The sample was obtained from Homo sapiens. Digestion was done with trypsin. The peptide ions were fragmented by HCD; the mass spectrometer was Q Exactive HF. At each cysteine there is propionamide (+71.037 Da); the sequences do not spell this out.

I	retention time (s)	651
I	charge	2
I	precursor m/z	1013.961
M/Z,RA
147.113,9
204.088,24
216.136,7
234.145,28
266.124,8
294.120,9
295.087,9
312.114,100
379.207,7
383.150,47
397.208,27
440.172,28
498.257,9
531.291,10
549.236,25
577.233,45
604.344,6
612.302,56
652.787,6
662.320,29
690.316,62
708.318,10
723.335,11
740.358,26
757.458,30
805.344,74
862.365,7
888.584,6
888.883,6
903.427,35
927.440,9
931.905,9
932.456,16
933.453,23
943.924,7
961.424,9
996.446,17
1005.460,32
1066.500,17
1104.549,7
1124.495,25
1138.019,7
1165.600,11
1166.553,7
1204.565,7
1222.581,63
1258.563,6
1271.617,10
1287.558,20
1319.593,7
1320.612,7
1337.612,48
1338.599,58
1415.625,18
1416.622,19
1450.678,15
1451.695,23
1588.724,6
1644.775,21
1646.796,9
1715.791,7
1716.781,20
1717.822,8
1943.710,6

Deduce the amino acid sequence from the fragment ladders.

The neutral mass of the precursor (m/z 1013.961, 2+) is 2025.907 Da.

y series, reading in from the C-terminus, initial value water plus a proton (19.018):
y1 147.113: +128.095 = K
y2 234.145: +87.032 = S
y3 397.208: +163.063 = Y
y4 498.257: +101.049 = T
y(n) 612.302: +114.045 = a gap consistent with N, or G + G
y(n) 740.358: +128.056 = Q
y(n) 903.427: +163.069 = Y
y(n) 1066.500: +163.073 = Y
y(n) 1222.581: +156.081 = a gap (could be G + V, in either order)
y(n) 1337.612: +115.031 = a gap consistent with D
y(n) 1450.678: +113.066 = L/I
y(n) 1644.775: +194.097 = a gap (could be G + H, or P + P, in either order)
Gap from the last y ion to MH+: 382.14 = a gap, not read here

b ions: N-terminus first, starting mass one proton (1.007):
b2 312.114: +311.107 = a gap (could be C(+71.04) + H, in either order)
b3 383.150: +71.036 = A
b4 440.172: +57.022 = G
b5 577.233: +137.061 = H
b6 690.316: +113.083 = L/I
b7 805.344: +115.028 = a gap consistent with D
b8 862.365: +57.021 = G
b9 961.424: +99.059 = V
b10 1124.495: +163.071 = Y
b11 1287.558: +163.063 = Y
b12 1415.625: +128.067 = Q

Result: [311.107]AGHL[115.028]GVYYQ[114.045]TYSK, incomplete where a mass is shown. Each L may be isoleucine.

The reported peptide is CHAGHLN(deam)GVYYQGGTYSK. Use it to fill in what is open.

Gap 311.107 -> C(pam)H (311.105)
Gap 115.028 -> N(deam) (115.027)
Gap 114.045 -> GG (114.043)
Calculated mass 2025.900 Da; observed 2025.907 Da.

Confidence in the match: 99%
Annotated peaks: b2 312.114; b7 805.344; y11 1222.581; b6 690.316; y6 612.302; y12 1337.612; b3 383.150; b5 577.233; y8 903.427; precursor-NH3++ 1005.460; a6 662.320; b4 440.172; y2 234.145; y3 397.208; y7 740.358; a5 549.236; b10 1124.495; y15 1644.775; b11 1287.558; b12 isotope 1416.622; b12 1415.625; y9 1066.500; y13 1450.678; y7-NH3 723.335; b12++ 708.318; y4 498.257; b9 961.424; b17-H2O++ 931.905; y1 147.113; internal HAG 266.124; y16 1715.791; internal AGHL 379.207; y12-H2O 1319.593; b8 862.365; y2-H2O 216.136; y11-H2O 1204.565; b16-NH3++ 888.883